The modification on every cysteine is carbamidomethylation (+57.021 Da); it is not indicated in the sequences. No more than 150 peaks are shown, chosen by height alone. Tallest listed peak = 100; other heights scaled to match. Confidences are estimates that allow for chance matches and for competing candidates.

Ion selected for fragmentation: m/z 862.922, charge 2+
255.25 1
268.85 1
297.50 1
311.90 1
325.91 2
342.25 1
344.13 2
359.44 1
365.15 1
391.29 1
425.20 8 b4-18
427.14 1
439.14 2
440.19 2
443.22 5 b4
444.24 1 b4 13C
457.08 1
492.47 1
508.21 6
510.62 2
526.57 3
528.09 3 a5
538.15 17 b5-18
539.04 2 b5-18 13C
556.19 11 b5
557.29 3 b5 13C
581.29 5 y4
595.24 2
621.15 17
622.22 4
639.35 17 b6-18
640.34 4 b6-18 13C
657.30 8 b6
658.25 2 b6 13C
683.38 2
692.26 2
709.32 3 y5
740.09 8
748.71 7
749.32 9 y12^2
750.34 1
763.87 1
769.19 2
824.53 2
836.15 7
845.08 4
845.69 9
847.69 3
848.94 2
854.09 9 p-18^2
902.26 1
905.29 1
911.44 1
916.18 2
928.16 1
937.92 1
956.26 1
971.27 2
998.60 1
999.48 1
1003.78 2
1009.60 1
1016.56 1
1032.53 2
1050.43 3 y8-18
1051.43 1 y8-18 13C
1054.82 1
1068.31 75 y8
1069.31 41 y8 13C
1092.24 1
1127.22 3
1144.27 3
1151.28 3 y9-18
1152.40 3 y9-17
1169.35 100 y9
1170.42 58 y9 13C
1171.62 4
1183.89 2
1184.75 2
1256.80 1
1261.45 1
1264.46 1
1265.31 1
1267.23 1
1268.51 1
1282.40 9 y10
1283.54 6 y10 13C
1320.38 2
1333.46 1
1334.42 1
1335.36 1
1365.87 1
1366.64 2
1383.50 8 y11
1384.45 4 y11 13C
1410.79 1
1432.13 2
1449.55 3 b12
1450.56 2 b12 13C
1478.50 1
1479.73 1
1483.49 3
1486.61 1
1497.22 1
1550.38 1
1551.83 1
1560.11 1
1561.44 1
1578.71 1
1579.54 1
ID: VELTITPDFQW[+3.9949]DEK (prob. 90%)
Formula: C78H117N17O27
Bonds covered: 8 of 13
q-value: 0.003
Protein's organism: Homo sapiens

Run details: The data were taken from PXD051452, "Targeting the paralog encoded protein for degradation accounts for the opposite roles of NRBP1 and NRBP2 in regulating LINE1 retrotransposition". The analysed material came from Homo sapiens. Conditions of this sample: strain: MCF-7; material: cells; extract: immunoprecipitate, in-gel trypsin digest. Enzyme: trypsin. Fragment tolerance: 0.5 m/z.